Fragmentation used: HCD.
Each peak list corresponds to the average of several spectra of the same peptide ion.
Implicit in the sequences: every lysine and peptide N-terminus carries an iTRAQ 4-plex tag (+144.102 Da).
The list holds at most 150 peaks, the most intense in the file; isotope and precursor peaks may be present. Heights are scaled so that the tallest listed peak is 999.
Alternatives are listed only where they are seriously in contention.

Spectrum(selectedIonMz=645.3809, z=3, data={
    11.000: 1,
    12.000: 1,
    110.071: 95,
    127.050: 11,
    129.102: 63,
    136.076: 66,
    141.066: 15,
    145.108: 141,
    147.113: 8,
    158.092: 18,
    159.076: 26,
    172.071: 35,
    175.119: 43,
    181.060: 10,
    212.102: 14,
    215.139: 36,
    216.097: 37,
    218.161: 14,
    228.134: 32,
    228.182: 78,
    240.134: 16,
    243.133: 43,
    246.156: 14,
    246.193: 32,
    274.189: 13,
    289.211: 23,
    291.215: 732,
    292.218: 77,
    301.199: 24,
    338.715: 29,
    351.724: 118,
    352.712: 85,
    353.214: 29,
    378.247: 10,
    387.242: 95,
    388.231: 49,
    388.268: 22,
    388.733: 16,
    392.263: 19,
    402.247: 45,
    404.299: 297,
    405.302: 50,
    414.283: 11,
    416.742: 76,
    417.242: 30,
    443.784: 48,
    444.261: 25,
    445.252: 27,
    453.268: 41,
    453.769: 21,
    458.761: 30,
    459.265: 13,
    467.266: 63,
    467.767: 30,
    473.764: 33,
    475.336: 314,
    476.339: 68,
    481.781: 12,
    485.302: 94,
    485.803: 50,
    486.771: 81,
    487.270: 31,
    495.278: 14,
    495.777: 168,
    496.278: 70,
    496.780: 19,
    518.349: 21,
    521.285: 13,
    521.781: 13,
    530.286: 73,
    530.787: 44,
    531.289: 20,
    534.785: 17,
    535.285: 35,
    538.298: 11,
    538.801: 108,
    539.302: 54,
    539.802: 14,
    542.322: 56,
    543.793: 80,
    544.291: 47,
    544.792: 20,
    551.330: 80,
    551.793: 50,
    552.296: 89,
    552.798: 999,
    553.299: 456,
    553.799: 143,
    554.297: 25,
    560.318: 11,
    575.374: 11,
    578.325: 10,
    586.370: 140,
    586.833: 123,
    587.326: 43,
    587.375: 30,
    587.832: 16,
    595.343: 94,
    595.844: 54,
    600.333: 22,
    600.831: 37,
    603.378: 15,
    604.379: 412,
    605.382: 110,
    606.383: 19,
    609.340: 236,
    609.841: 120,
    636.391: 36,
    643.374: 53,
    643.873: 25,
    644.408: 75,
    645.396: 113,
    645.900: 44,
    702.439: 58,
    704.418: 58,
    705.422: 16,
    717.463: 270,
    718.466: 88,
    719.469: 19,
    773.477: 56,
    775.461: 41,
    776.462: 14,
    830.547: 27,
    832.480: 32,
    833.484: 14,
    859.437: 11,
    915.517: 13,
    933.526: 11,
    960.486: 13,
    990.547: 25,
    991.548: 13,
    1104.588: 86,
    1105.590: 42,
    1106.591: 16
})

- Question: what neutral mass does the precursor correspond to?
  With 1.00728 as the proton mass, (m/z − 1.00728) × 3 = 1933.121 Da.

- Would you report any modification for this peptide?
  No modification to report.

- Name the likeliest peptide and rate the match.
  1) TKGEAGTGNIIEAIK (0.99)

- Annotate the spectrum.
  291.215 y1, 404.299 y2, 475.336 y3, 604.379 y4, 717.463 y5, 830.547 y6, 246.156 b1, 518.349 b2, 575.374 b3, 704.418 b4, 352.712 b4^2, 775.461 b5, 388.231 b5^2, 832.480 b6, 416.742 b6^2, 933.526 b7, 467.266 b7^2, 990.547 b8, 495.777 b8^2, 1104.588 b9, 552.798 b9^2, 609.340 b10^2, 274.189 y1-17, 586.370 y4-18, 915.517 b7-18, 486.771 b8-18^2, 543.793 b9-18^2, 600.333 b10-18^2, 600.831 b10-17^2, 218.161 a1, 141.066 int. GT-18, 159.076 int. GT, 172.071 int. GN, 215.139 int. IE-28, 216.097 int. GTG, 228.134 int. NI, 243.133 int. IE, 459.265 int. KGE, 145.108 cleaved tag, 292.218 y1 iso1, 353.214 b4^2 iso1, 388.733 b5^2 iso1, 405.302 y2 iso1, 417.242 b6^2 iso1, 467.767 b7^2 iso1, 476.339 y3 iso1, 487.270 b8-18^2 iso1, 496.278 b8^2 iso1, 496.780 b8^2 iso2, 544.291 b9-18^2 iso1, 544.792 b9-18^2 iso2, 553.299 b9^2 iso1, 553.799 b9^2 iso2, 554.297 b9^2 iso3, 587.375 y4-18 iso1, 605.382 y4 iso1, 606.383 y4 iso2, 609.841 b10^2 iso1, 705.422 b4 iso1, 718.466 y5 iso1, 719.469 y5 iso2, 776.462 b5 iso1, 833.484 b6 iso1, 991.548 b8 iso1, 1105.590 b9 iso1, 1106.591 b9 iso2

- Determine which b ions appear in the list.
  b1, b2, b3, b4, b5, b6, b7, b8, b9 and b10.